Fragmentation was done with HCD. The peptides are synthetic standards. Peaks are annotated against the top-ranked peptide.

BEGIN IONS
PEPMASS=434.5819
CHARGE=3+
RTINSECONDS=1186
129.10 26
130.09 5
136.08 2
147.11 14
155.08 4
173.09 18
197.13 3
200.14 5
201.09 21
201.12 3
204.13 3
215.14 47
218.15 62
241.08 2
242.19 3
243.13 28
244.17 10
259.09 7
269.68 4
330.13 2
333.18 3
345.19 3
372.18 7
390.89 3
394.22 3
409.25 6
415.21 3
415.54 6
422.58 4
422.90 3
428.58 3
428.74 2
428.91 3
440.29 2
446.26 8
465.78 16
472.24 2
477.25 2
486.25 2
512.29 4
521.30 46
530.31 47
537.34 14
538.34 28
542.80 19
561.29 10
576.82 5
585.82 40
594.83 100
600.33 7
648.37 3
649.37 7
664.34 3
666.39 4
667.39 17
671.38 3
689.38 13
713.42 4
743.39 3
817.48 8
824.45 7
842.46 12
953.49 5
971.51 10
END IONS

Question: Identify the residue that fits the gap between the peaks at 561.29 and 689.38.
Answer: They sit 128.09 apart, and that matches lysine (K) (residue mass 128.09).

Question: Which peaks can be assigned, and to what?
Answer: y1 = 147.11; y2 = 218.15; y3 = 333.18; y4 = 446.26; y5 = 561.29; y6 = 689.38; y6++ = 345.19; y7 = 817.48; y7++ = 409.25; y8++ = 465.78; y9++ = 530.31; y10++ = 594.83; b2 = 243.13; b3 = 372.18; b7++ = 428.74; b9++ = 542.80; y1-H2O = 129.10; y1-NH3 = 130.09; y2-H2O = 200.14; y2-NH3 = 201.12; y6-H2O = 671.38; y9-H2O++ = 521.30; y10-H2O++ = 585.82; a2 = 215.14; parent-H2O+++ = 428.58; parent-NH3+++ = 428.91; internal EE-H2O = 241.08; internal IK = 242.19; internal EE = 259.09; internal KDLD = 472.24

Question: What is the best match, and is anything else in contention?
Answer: LEEIKKDLDAK (prob. 0.99)